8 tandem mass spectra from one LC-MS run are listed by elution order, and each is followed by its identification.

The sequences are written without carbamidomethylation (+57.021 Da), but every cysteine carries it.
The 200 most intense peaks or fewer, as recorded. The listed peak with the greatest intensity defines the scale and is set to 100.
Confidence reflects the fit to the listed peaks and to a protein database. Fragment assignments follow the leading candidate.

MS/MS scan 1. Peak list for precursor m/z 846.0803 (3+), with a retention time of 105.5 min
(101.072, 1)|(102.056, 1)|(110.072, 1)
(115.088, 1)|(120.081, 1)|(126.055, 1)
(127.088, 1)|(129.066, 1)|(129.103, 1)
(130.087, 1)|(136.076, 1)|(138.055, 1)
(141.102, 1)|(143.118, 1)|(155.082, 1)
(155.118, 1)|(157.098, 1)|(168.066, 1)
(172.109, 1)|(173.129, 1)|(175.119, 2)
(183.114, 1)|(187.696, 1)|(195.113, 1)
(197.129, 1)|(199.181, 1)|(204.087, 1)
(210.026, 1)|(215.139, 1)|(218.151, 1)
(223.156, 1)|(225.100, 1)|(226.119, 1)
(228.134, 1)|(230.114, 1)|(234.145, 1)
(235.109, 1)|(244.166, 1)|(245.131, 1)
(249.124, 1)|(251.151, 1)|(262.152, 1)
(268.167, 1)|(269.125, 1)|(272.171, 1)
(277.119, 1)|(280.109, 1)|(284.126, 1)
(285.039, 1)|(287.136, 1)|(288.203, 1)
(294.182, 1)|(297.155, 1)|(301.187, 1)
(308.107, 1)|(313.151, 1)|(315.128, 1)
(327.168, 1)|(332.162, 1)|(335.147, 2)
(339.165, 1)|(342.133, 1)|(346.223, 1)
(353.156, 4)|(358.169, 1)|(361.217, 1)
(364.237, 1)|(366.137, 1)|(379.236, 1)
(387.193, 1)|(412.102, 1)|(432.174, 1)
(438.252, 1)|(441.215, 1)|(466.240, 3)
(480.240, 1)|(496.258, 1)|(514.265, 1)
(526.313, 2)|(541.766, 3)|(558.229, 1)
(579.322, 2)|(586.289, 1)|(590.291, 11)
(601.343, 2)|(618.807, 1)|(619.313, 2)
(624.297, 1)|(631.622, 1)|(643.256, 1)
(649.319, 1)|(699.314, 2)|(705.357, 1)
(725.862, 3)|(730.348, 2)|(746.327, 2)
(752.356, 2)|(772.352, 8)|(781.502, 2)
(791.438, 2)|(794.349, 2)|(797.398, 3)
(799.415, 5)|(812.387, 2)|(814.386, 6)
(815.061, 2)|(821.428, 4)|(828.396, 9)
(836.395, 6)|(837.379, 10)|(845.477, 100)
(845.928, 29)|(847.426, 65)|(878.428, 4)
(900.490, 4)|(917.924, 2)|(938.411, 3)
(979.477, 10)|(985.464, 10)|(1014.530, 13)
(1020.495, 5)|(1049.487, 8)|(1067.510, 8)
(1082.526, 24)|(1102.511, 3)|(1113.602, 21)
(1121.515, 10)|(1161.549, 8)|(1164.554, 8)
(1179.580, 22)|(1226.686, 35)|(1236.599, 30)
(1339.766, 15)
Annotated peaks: y1 (175.119); y2 (288.203); y4 (526.313); y7 (799.415); y9 (985.464); y10 (1082.526); y10^2+ (541.766); y11 (1179.580); y11^2+ (590.291); y12 (1236.599); y12^2+ (618.807); b4 (432.174); internal-IGP (268.167); internal-PGE (284.126); imm Q (101.072); imm E (102.056); imm H (110.072); y12^2+ isotope (619.313)
Call: SSEQTEEPVLSIGPPGEASDTHIR (probable)
Calculated mass: 2535.2089 Da
Share of listed intensity explained: 20%
Backbone bonds with an ion: 9 of 23
Probably co-isolated: SQHIIVNALDNIQAR, charge 2, m/z 846.46; its peaks: b3 (353.156); b4 (466.240); b5 (579.322); y5 (601.343); y8 (900.490); y9 (1014.530); y10 (1113.602); y11 (1226.686); y12 (1339.766)

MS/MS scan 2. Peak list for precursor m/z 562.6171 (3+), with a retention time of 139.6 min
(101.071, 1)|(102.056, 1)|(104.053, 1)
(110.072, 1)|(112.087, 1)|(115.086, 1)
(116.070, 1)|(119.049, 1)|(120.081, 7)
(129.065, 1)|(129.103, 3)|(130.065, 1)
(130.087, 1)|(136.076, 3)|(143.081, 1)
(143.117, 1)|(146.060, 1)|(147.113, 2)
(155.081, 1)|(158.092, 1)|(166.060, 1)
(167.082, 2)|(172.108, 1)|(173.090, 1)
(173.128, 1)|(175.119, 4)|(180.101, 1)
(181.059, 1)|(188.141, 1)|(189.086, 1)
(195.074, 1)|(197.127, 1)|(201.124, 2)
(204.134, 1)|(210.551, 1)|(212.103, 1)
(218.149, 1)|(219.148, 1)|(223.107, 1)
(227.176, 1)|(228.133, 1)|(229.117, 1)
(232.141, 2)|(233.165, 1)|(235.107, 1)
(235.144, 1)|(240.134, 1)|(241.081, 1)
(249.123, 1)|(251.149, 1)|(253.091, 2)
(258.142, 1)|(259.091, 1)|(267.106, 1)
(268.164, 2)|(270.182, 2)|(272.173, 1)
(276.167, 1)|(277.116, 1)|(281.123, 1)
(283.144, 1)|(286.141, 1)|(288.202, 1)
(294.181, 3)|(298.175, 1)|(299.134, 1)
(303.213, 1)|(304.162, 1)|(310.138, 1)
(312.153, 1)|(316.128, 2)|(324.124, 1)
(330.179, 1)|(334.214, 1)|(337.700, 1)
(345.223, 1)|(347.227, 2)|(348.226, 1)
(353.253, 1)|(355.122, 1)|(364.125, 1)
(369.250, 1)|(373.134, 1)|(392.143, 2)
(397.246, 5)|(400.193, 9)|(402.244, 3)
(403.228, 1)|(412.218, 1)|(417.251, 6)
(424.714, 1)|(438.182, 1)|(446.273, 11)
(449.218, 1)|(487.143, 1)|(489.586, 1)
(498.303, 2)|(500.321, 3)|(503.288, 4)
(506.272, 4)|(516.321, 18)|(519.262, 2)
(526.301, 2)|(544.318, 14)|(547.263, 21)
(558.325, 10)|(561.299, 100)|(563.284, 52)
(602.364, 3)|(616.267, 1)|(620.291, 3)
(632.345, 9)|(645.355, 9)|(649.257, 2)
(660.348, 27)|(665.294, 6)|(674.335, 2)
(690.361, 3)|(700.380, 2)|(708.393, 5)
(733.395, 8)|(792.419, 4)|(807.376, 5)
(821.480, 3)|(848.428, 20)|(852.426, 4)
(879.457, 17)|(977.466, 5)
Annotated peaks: y1 (147.113); y3 (347.227); y5 (558.325); y6 (645.355); y7 (792.419); y8 (879.457); b4 (400.193); b5 (547.263); b6 (660.348); b7 (807.376); y1-18 (129.103); y1-17 (130.087); internal-SPN-18 (281.123); internal-SPN (299.134); internal-PNSI (412.218); imm M (104.053); imm R-17 (112.087); imm F (120.081)
Call: RAGDFLM(ox)SFSPNSIK (secure)
Calculated mass: 1684.8243 Da
Share of listed intensity explained: 24%
Backbone bonds with an ion: 9 of 14

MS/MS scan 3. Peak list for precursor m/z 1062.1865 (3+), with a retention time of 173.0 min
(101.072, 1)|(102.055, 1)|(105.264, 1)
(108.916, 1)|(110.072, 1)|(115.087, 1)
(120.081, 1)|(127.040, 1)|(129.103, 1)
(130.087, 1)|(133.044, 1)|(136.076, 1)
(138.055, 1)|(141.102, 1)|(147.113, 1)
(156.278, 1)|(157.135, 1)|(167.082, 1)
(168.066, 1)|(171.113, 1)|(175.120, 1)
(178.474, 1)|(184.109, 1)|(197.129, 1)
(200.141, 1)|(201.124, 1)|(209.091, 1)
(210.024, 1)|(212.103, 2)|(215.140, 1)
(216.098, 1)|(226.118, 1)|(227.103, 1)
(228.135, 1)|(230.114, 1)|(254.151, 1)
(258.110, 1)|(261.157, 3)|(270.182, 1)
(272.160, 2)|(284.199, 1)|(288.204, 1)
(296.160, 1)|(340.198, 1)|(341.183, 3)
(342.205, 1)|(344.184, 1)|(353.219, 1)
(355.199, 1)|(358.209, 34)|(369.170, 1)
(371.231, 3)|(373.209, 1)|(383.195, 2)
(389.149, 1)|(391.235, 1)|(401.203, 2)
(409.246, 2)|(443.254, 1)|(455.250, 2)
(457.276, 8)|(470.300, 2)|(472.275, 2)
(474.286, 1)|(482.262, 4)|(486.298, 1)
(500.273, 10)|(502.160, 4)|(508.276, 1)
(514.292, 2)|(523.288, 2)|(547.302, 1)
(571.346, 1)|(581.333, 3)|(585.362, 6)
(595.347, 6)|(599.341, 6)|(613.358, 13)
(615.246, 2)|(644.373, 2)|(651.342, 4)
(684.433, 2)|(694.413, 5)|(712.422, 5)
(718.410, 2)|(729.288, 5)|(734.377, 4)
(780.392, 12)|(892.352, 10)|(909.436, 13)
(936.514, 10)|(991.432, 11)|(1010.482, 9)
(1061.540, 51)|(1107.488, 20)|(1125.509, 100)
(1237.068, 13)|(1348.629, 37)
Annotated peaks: y1 (147.113); y2 (261.157); y3 (358.209); y4 (457.276); y6 (734.377); y11 (1348.629); y21^2+ (1237.068); b3 (342.205); b4 (443.254); b5 (500.273); b6 (613.358); b7 (712.422); y1-18 (129.103); y1-17 (130.087); y3-18 (340.198); y3-17 (341.183); b5-18 (482.262); b6-18 (595.347); b7-18 (694.413); a5 (472.275); a6 (585.362); a7 (684.433); internal-TGI-18 (254.151); internal-GIV (270.182); internal-TGI (272.160); internal-PPT (296.160); internal-LET (344.184); internal-TGIV (371.231); internal-CDL (389.149); internal-LETG (401.203); internal-PPTI (409.246); internal-DPEC (502.160); internal-PPTIN (523.288); internal-PECDL (615.246); internal-PECDLN (729.288); imm Q (101.072); imm E (102.055); imm C(cam) (133.044); imm Y (136.076)
Call: VLETGIVPPTINQEETDPECDLNYVPNK (probable)
Calculated mass: 3183.5282 Da
Share of listed intensity explained: 40%
Backbone bonds with an ion: 11 of 27
Organism: Toxoplasma gondii

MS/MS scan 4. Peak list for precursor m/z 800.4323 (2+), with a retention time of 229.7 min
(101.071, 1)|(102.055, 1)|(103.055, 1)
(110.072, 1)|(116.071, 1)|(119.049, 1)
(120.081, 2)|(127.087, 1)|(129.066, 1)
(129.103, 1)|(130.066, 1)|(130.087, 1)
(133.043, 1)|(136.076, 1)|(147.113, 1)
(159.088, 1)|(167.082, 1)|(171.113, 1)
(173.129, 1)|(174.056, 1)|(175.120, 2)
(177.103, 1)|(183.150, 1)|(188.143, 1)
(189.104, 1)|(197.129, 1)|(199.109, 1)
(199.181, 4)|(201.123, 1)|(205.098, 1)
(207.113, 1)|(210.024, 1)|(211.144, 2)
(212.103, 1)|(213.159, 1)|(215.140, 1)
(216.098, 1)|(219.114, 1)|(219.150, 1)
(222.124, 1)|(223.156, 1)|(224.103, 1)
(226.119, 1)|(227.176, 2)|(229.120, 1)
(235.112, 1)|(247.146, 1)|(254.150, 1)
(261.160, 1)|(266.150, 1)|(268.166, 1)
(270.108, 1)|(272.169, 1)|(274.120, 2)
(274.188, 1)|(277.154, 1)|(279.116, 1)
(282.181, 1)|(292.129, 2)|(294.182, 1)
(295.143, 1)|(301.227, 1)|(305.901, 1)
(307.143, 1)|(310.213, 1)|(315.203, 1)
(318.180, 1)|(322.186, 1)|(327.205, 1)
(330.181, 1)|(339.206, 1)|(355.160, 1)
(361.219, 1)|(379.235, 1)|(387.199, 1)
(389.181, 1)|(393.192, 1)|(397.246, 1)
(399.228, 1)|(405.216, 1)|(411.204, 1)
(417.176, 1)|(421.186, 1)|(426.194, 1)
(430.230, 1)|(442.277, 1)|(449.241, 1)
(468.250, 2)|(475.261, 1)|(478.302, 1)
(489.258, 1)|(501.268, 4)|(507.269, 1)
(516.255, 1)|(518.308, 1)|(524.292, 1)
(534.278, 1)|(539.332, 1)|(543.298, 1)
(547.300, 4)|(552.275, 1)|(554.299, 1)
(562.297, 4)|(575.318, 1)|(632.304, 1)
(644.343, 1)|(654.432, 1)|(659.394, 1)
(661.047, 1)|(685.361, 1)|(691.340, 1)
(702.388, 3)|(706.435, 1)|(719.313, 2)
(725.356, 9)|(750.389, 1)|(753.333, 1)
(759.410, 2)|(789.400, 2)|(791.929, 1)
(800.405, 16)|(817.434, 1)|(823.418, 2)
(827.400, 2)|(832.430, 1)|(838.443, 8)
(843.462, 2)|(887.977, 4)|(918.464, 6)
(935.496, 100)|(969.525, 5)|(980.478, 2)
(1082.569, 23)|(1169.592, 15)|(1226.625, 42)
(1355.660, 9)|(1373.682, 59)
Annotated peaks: y1 (175.120); y2 (274.188); y3 (361.219); y4 (475.261); y5 (562.297); y6 (725.356); y7 (838.443); y8 (935.496); y8^2+ (468.250); y9 (1082.569); y10 (1169.592); y11 (1226.625); y12 (1373.682); b2 (227.176); b5 (518.308); y8-17 (918.464); y12-18 (1355.660); a2 (199.181); precursor-17^2+ (791.929); internal-FG-28 (177.103); internal-PL-28 (183.150); internal-FG (205.098); internal-PL (211.144); internal-IF (261.160); internal-FGS-18 (274.120); internal-LY (277.154); internal-FGS (292.129); internal-IFG (318.180); internal-GSFP (389.181); internal-IFGS (405.216); imm F (120.081); imm Y (136.076)
Call: LIFGSFPLYSNSVR (secure)
Calculated mass: 1598.8457 Da
Share of listed intensity explained: 75%
Backbone bonds with an ion: 12 of 13
Organism: Toxoplasma gondii

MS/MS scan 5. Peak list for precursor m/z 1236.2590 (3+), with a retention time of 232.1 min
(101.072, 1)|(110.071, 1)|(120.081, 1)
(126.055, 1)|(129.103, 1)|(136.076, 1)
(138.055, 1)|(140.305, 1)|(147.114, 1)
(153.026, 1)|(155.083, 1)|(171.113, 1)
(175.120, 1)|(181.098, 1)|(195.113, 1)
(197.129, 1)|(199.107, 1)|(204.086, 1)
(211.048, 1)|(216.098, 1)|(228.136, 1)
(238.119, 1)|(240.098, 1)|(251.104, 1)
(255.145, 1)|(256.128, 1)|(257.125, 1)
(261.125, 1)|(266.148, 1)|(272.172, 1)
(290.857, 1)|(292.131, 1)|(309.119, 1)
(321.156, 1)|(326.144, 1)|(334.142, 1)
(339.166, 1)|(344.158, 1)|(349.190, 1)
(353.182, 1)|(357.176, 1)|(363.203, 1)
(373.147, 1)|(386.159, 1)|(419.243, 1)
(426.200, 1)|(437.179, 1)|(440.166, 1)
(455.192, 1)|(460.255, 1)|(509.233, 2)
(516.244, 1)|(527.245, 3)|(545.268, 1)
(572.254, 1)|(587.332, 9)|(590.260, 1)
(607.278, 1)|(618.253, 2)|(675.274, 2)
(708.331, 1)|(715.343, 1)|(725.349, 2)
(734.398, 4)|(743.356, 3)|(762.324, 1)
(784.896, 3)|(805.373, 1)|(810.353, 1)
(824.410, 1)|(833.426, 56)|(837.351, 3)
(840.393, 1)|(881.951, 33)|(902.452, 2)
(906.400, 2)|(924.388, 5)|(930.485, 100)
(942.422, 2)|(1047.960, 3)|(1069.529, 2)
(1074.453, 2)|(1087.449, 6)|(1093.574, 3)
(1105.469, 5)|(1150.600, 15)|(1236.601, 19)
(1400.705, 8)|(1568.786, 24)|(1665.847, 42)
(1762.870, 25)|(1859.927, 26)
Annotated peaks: y1 (175.120); y2 (272.172); y3 (419.243); y5 (587.332); y6 (734.398); y9 (1093.574); y10 (1150.600); y12 (1400.705); y14 (1568.786); y14^2+ (784.896); y15 (1665.847); y15^2+ (833.426); y16 (1762.870); y16^2+ (881.951); y17 (1859.927); y17^2+ (930.485); b2 (257.125); b3 (344.158); b9 (1105.469); y2-17 (255.145); y15-18^2+ (824.410); b2-17 (240.098); b3-18 (326.144); b4-17 (455.192); b5-17 (618.253); b6-17 (675.274); b7-18 (837.351); b8-18 (924.388); b9-18 (1087.449); a1 (101.072); internal-PG (155.083); internal-TP-28 (171.113); internal-TP-18 (181.098); internal-PP (195.113); internal-PV (197.129); internal-TP (199.107); internal-QS (216.098); internal-PGT-18 (238.119); internal-YS (251.104); internal-PGT (256.128); internal-YP (261.125); internal-PPA (266.148); internal-QY (292.131); internal-PPAS (353.182); internal-PGTT (357.176); internal-PPPA (363.203); internal-PPPPA (460.255); internal-PPASY (516.244); imm F (120.081); imm Y (136.076)
Call: QQSQYGYSYPGTTSTPTPPPPASYGYPVFPAFPR (probable)
Calculated mass: 3705.7416 Da
Share of listed intensity explained: 88%
Backbone bonds with an ion: 15 of 33
Organism: Toxoplasma gondii

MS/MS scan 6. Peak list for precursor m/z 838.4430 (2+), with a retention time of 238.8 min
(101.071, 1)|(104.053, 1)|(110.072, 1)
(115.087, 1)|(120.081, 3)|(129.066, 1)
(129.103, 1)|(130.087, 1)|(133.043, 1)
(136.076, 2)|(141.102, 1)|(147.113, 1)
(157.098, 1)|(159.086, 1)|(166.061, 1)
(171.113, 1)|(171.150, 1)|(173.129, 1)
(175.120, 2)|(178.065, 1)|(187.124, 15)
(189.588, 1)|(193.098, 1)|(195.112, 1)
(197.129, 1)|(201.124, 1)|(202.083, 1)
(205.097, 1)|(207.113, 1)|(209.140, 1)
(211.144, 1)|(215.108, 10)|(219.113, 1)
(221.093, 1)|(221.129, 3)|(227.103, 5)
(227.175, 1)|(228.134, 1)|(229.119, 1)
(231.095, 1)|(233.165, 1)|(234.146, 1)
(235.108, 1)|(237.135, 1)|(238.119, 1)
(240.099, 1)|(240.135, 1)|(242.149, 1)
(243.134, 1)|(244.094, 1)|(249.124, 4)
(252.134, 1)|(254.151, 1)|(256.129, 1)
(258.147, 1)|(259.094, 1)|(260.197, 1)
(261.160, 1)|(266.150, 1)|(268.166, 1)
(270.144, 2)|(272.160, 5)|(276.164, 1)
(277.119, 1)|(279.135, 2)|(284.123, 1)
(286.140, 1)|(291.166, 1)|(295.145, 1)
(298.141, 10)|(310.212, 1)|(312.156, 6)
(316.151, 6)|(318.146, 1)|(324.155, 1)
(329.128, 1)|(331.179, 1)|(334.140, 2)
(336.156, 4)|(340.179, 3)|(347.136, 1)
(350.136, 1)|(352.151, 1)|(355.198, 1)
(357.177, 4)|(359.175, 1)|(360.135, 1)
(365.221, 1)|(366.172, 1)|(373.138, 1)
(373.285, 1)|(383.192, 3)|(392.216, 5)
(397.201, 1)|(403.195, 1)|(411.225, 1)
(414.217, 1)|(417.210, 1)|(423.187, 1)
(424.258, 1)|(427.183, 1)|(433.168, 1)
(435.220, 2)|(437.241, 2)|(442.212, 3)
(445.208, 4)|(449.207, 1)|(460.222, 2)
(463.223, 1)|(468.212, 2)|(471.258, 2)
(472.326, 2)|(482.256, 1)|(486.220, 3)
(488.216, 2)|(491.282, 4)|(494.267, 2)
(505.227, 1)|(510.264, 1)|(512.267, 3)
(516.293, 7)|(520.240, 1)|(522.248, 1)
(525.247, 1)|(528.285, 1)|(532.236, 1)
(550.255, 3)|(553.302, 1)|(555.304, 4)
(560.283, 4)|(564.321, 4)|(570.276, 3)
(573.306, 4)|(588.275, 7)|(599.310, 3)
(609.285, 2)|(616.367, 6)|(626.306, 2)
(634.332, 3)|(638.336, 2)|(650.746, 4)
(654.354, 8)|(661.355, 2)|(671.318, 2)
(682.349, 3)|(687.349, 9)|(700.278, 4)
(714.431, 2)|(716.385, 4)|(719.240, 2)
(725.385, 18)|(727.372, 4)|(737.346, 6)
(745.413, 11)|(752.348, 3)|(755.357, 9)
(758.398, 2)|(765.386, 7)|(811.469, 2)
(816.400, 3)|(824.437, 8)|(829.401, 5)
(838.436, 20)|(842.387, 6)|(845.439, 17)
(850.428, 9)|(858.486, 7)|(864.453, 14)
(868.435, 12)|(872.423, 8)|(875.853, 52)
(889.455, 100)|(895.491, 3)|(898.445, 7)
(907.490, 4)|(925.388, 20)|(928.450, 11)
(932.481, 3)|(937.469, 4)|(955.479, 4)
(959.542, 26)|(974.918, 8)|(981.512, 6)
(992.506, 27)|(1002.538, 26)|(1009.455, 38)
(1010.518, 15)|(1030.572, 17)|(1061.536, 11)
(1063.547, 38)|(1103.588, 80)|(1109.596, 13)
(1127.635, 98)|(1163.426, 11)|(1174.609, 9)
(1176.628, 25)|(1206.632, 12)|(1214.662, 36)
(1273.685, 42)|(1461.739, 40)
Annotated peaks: y1 (175.120); y5 (516.293); y8 (889.455); y9 (1002.538); y10 (1103.588); y12 (1273.685); y14 (1461.739); b3 (272.160); b4 (403.195); b5 (460.222); b6 (573.306); y8-17 (872.423); b2-18 (197.129); b3-18 (254.151); b5-18 (442.212); b6-18 (555.304); internal-GGL (228.134); internal-EGG (244.094); internal-FEG (334.140); internal-EGGL (357.177); internal-IGMG (359.175); internal-PFEGG (488.216); imm M (104.053); imm F (120.081)
Call: TIGMGITLPFEGGLNR (probable)
Calculated mass: 1674.8763 Da
Share of listed intensity explained: 27%
Backbone bonds with an ion: 9 of 15
Organism: Toxoplasma gondii
Probably co-isolated: TSYVHVETDGRDDCDVVSLPVDAVAYVTGSK, charge 4, m/z 839.40; its peaks: y1 (147.113); y2 (234.146); y3 (291.166); b3 (352.151); y4 (392.216); y5 (491.282); b5 (588.275); b6 (687.349); y7 (725.385); y9 (895.491); y10 (1010.518); y12 (1206.632)

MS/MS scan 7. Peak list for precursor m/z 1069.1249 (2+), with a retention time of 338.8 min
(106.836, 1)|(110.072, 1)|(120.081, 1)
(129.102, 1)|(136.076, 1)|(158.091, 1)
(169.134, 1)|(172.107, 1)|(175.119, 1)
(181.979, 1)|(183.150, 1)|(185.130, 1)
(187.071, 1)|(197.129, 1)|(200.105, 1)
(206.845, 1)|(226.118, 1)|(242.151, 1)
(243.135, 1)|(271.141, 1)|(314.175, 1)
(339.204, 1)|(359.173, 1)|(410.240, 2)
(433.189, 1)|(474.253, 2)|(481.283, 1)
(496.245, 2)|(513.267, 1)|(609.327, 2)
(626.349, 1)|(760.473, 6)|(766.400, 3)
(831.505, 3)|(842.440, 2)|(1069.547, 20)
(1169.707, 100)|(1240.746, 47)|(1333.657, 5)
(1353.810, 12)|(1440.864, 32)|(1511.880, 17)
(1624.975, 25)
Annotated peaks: y1 (175.119); y6 (760.473); y7 (831.505); y10 (1169.707); y11 (1240.746); y12 (1353.810); y13 (1440.864); y14 (1511.880); y15 (1624.975); b2 (200.105); b3 (271.141); b5 (513.267); b6 (626.349); y1-17 (158.091); b5-17 (496.245); b6-17 (609.327); b8-18 (766.400); a2 (172.107); internal-AL (185.130); internal-PQ (226.118); internal-QL (242.151); internal-LE (243.135); internal-PQL (339.204); internal-LAPQ (410.240); imm Y (136.076)
Call: QAALELASLAPQLAPILYVR (probable)
Calculated mass: 2136.2307 Da
Share of listed intensity explained: 88%
Backbone bonds with an ion: 11 of 19
Organism: Toxoplasma gondii

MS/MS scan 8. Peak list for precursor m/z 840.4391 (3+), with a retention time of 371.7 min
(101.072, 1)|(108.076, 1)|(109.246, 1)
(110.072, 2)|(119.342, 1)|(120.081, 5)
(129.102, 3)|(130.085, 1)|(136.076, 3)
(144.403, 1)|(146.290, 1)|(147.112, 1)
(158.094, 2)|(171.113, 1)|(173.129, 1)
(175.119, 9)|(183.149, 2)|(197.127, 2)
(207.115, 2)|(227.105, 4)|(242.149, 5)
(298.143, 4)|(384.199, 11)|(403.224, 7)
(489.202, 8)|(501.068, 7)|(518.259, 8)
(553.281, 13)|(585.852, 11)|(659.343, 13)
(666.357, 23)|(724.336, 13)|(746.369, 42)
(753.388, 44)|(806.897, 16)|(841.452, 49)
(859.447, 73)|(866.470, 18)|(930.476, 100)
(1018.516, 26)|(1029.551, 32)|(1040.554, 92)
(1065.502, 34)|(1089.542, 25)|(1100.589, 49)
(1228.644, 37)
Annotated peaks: y1 (175.119); y3 (403.224); y4 (518.259); y6 (746.369); y7 (859.447); y8 (930.476); y9 (1029.551); y10 (1100.589); y11 (1228.644); b9 (1065.502); y1-17 (158.094); a2 (207.115); internal-AV (171.113); internal-IQ (242.149); imm Q (101.072); imm F (120.081)
Call: FSPEKLDTM(ox)IIQAVALIDDLDR (probable)
Calculated mass: 2518.2989 Da
Share of listed intensity explained: 51%
Backbone bonds with an ion: 10 of 21
Organism: Toxoplasma gondii

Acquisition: Species in the dataset: Homo sapiens and Toxoplasma gondii RH. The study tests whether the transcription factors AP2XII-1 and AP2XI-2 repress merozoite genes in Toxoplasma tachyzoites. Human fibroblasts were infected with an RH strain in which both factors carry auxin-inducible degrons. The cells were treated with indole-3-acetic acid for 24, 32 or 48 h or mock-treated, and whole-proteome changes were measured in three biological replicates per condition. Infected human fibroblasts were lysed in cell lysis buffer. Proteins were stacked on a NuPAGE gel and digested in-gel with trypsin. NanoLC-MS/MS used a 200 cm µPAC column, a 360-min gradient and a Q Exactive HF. Experimental condition: strain: RH AP2XII-1 mAID / AP2XI-2 mAID; material: infected human foreskin fibroblast cells; genotype: AP2XII-1 and AP2XI-2 conditional double knockdown (auxin-inducible degron); treatment: indole-3-acetic acid (AP2 depletion); time: 48 h; medium: DMEM with 10% fetal bovine serum. The protease used was trypsin. The peptides were measured on Q Exactive HF.